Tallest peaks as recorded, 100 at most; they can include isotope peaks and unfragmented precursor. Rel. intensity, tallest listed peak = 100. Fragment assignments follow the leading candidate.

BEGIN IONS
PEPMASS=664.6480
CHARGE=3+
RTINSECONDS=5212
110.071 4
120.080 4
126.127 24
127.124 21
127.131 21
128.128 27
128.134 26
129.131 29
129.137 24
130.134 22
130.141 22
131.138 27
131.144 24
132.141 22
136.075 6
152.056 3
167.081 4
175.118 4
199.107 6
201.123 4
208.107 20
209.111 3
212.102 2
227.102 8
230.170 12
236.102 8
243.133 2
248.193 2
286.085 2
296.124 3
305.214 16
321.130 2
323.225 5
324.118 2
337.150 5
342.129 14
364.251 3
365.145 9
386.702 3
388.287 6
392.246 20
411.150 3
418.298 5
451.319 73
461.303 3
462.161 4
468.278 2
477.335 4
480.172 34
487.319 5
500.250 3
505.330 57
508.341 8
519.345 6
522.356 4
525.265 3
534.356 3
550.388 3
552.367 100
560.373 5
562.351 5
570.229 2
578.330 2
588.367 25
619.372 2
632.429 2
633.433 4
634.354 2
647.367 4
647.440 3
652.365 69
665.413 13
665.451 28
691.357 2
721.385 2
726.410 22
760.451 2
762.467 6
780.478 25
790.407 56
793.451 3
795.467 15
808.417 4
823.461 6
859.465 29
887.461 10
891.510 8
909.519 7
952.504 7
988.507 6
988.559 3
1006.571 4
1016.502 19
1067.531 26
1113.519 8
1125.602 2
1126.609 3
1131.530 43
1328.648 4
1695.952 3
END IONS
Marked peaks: 451.319 -> y1+ +K[TMTpro] | 552.367 -> y2+ +T | 780.478 -> y4+ +DL | 909.519 -> y5+ +E | 1006.571 -> y6+ +P | 392.246 -> b1+ +[TMTpro]-S | 505.330 -> b2+ +L | 652.365 -> b3+ +M[Oxidation] | 534.356 -> y2-H2O+ | 647.440 -> y3-H2O+ | 762.467 -> y4-H2O+ | 891.510 -> y5-H2O+ | 988.559 -> y6-H2O+ | 487.319 -> b2-H2O+ | 588.367 -> b3-CH4SO+ | 634.354 -> b3-H2O+ | 721.385 -> b4-H3PO4+ | 364.251 -> a1+ | 477.335 -> a2+ | 199.107 -> int. PE-CO | 227.102 -> int. PE | 324.118 -> int. PED-H2O | 342.129 -> int. PED | 305.214 -> cleaved tag | 126.127 -> tag reporter | 127.124 -> tag reporter | 127.131 -> tag reporter | 128.128 -> tag reporter | 128.134 -> tag reporter | 129.131 -> tag reporter | 129.137 -> tag reporter | 130.134 -> tag reporter | 130.141 -> tag reporter | 131.138 -> tag reporter | 131.144 -> tag reporter | 132.141 -> tag reporter
Peptide candidates:
1. [TMTpro]-SLM[Oxidation]S[Phospho]S[Phospho]PEDLTK[TMTpro] (prob. 0.99)
PTMs: a TMTpro tag on the N-terminus, oxidation on M3, phosphorylation on S4, phosphorylation on S5 and a TMTpro tag on K11
Mass error: +0.0 ppm
Bond coverage: 8 of 10
From protein: Microtubule-associated protein 1B (Map1b, P14873)
Taxon: Mus musculus
Observed mass: 1990.922 Da
Stretches of unproven order: D8-L9

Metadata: Sample from Mus musculus. Recorded for this sample: material: chondrocytes; extract: phosphopeptide enriched (Fe-NTA); fraction: 02. Digestion enzyme: trypsin. Spectrometer: Orbitrap Fusion Lumos.